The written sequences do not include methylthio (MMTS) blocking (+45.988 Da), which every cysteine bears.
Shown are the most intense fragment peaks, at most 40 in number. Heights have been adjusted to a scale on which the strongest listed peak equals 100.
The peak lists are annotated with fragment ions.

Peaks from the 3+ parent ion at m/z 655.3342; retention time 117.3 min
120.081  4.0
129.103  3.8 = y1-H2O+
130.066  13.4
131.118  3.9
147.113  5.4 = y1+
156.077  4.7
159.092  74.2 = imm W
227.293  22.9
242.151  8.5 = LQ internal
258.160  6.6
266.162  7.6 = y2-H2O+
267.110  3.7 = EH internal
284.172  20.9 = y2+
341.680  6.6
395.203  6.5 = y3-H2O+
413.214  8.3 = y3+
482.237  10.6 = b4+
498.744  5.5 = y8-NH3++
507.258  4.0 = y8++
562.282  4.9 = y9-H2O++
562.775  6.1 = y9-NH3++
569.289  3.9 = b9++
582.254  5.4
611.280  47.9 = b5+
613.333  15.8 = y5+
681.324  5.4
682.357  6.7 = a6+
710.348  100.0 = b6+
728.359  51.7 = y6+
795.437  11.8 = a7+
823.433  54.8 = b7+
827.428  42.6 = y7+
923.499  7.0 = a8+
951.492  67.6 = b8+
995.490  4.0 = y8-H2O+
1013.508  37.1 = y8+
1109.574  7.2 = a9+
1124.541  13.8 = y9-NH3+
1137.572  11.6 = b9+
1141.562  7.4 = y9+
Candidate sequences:
1) (pyro)-QRVDEVLQWVDSLEHK | firm, 99%
Mods: cyclisation to pyroglutamate on the N-terminus
Precursor mass error: +0.4 ppm
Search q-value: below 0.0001

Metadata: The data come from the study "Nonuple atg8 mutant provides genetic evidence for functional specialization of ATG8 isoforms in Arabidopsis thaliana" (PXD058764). The sample analysed here came from Arabidopsis thaliana. Sample details: strain: Col-0; material: seedlings, 7-day-old; extract: streptavidin pull-down of biotinylated proteins, on-bead trypsin digest. Digestion protease: trypsin. Instrument: Orbitrap Exploris 480; fragmentation: HCD.